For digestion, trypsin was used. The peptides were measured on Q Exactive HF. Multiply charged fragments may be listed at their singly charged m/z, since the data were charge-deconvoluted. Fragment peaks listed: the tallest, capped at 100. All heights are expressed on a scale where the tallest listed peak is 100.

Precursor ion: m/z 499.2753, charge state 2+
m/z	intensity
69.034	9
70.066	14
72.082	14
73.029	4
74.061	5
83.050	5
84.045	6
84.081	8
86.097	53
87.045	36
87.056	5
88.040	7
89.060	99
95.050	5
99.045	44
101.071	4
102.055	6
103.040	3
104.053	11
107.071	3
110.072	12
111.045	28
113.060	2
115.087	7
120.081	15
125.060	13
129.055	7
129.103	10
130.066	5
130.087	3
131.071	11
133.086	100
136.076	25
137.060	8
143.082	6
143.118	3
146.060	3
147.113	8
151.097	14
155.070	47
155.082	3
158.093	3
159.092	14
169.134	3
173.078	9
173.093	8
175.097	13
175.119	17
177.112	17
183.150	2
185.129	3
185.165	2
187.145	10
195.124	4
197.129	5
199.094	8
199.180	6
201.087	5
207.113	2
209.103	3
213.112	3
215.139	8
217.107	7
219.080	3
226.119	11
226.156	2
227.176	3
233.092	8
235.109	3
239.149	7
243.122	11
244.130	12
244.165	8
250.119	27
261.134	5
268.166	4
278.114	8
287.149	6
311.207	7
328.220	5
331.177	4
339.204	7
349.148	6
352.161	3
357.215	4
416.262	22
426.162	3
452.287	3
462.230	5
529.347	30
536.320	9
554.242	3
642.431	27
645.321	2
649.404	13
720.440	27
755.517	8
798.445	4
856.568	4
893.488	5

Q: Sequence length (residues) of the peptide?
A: Residues: 8.

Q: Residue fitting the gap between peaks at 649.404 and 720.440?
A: The step is 71.036; alanine (A) has residue mass 71.037 and matches it.

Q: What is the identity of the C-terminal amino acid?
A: Arginine (R)

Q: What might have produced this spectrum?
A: NYALTFLR
How sure: 95%

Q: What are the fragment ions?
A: 74.061 = imm. T, 86.097 = imm. L/I, 87.056 = a1, 120.081 = imm. F, 136.076 = imm. Y, 158.093 = y1-NH3, 175.119 = y1, 250.119 = a2, 278.114 = b2, 349.148 = b3, 462.230 = b4, 536.320 = y4, 649.404 = y5, 720.440 = y6

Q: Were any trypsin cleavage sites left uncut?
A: Missed cleavages: none.

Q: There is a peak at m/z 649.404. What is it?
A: It is y5 at m/z 649.404: the last 5 residues (LTFLR), charge 1+.

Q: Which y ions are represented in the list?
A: y1, y4, y5 and y6.